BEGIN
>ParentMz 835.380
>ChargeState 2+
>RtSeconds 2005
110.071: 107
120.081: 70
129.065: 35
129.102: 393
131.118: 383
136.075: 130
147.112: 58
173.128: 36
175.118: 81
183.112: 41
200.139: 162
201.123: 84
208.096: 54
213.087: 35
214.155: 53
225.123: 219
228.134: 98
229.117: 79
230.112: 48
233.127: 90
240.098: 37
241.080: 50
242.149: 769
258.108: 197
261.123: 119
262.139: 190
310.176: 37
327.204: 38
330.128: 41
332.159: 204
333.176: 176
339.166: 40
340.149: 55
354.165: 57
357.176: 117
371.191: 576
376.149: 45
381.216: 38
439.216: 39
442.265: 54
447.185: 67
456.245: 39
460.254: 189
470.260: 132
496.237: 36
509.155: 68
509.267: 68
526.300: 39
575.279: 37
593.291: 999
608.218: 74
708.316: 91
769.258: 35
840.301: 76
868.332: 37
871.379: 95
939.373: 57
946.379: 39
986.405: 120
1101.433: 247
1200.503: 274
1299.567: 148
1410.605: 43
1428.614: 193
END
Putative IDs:
1. IQEVVDDYDPYAKD (99%)
Mods: none
Theoretical neutral mass: 1668.7519 Da
Share of listed intensity explained: 75%
Bonds covered: 11 of 13
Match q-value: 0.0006
Precursor neutral mass: 1668.745 Da
Cleavage: one end was not made by the enzyme
Residues the ladder does not order: I1-Q2, K13-D14
Annotation: 593.29 y5 | 242.15 b2 | 371.19 b3 | 1200.50 y10 | 1101.43 y9 | 225.12 b2-NH3 | 332.16 internal PYA | 258.11 internal QE | 1428.61 y12 | 262.14 y2 | 460.25 internal PYAK | 333.18 y3 | 200.14 internal AK | 1299.57 y11 | 470.26 b4 | 136.08 imm. Y | 986.41 y8 | 261.12 internal PY | 357.18 internal QEV | 871.38 y7 | 708.32 y6 | 233.13 internal PY-CO | 201.12 internal EV-CO | 229.12 internal EV | 447.19 internal DPYA | 354.17 b3-NH3 | 442.27 a4 | 214.16 a2 | 230.11 internal QE-CO | 376.15 internal YDP | 1410.61 y12-H2O | 330.13 internal VDD | 339.17 internal QEV-H2O | 456.25 internal QEVV | 575.28 y5-H2O | 240.10 internal QE-H2O | 496.24 y4 | 213.09 internal DP

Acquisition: The protein sample was treated with trypsin for digestion. The fragmentation method was HCD, and the measurements were made on Orbitrap Exploris 480.